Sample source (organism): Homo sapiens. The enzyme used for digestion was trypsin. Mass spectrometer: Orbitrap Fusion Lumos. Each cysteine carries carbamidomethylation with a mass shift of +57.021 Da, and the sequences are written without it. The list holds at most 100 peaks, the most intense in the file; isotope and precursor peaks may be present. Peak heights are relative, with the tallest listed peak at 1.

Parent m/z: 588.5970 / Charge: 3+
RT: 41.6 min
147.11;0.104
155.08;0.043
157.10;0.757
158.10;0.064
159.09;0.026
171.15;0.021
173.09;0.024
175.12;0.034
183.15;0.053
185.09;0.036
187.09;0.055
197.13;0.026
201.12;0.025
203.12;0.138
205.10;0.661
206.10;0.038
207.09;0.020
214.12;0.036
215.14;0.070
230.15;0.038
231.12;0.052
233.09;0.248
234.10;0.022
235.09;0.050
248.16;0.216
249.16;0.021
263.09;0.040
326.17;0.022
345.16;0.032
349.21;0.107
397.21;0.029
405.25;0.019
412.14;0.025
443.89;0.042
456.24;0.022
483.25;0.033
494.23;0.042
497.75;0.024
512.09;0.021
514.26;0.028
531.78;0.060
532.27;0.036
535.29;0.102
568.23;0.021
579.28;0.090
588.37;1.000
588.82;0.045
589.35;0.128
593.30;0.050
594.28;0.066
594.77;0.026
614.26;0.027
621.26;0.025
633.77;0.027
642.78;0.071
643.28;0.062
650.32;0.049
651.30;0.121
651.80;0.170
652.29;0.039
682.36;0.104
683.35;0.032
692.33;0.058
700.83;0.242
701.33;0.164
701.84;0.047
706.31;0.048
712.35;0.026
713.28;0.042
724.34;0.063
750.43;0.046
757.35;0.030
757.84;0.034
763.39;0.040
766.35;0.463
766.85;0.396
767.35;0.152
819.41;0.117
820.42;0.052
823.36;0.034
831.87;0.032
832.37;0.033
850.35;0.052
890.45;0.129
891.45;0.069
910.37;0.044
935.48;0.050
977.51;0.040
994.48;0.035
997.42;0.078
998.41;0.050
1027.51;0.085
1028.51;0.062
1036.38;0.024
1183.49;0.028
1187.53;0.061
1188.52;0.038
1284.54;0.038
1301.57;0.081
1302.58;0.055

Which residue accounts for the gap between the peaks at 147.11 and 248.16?
Peak-to-peak difference 101.05; matches threonine (T), residue mass 101.05.

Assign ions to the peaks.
{"147.11": "y1", "159.09": "immonium W", "203.12": "int. MV-CO", "205.10": "a2", "206.10": "a2 M+1", "214.12": "int. VN", "230.15": "y2-H2O", "231.12": "int. MV", "233.09": "b2", "234.10": "b2 M+1", "235.09": "int. MM-CO", "248.16": "y2", "249.16": "y2 M+1", "263.09": "int. MM", "345.16": "int. MVN", "349.21": "y3", "412.14": "int. NCH", "514.26": "y8^2", "535.29": "y4", "594.28": "y9^2", "594.77": "y9^2 M+1", "642.78": "y10-NH3^2", "643.28": "y10-NH3^2 M+1", "651.30": "y10^2", "651.80": "y10^2 M+1", "652.29": "y10^2 M+2", "682.36": "y5", "683.35": "y5 M+1", "700.83": "y11^2", "701.33": "y11^2 M+1", "701.84": "y11^2 M+2", "757.35": "y12-H2O^2", "757.84": "y12-NH3^2", "766.35": "y12^2", "766.85": "y12^2 M+1", "767.35": "y12^2 M+2", "819.41": "y6", "820.42": "y6 M+1", "823.36": "y13-NH3^2", "831.87": "y13^2", "832.37": "y13^2 M+1", "890.45": "y7", "891.45": "y7 M+1", "1027.51": "y8", "1028.51": "y8 M+1", "1187.53": "y9"}

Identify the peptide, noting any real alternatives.
TMMVNCHAHFWTTK
Reliability: 0.99